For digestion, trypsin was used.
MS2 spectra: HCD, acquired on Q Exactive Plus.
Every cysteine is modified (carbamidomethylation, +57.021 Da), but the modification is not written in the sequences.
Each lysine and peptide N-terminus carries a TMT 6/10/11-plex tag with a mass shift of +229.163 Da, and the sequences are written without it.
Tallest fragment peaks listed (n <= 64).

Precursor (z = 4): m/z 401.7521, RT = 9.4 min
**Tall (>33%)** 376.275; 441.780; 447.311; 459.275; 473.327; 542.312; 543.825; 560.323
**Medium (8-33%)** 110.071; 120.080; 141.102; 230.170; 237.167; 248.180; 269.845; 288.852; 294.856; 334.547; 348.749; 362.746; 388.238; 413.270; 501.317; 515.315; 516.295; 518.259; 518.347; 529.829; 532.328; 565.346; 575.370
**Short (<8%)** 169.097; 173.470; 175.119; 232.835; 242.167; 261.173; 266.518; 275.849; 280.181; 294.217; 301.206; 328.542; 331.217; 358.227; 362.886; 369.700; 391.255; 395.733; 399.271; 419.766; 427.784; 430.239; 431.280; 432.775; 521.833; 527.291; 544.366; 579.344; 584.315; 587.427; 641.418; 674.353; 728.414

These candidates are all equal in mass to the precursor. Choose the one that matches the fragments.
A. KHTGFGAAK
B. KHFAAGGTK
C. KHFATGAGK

A
Ion types: b and y; matched: 16 for A, 5 for B and 5 for C.

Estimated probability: 99%
Peak annotations:
- 110.071: Imm-H
- 120.080: Imm-F
- 230.170: intact tag
- 242.167: b2(3+)
- 275.849: b3(3+)
- 294.217: b1(2+)
- 294.856: b4(3+)
- 362.746: b2(2+)
- 362.886: b6(3+)
- 376.275: y1
- 413.270: b3(2+)
- 432.775: b4-18(2+)
- 441.780: b4(2+)
- 447.311: y2
- 501.317: y3-17
- 515.315: b5(2+)
- 518.347: y3
- 543.825: b6(2+)
- 575.370: y4
- 579.344: b7(2+)
- 587.427: b1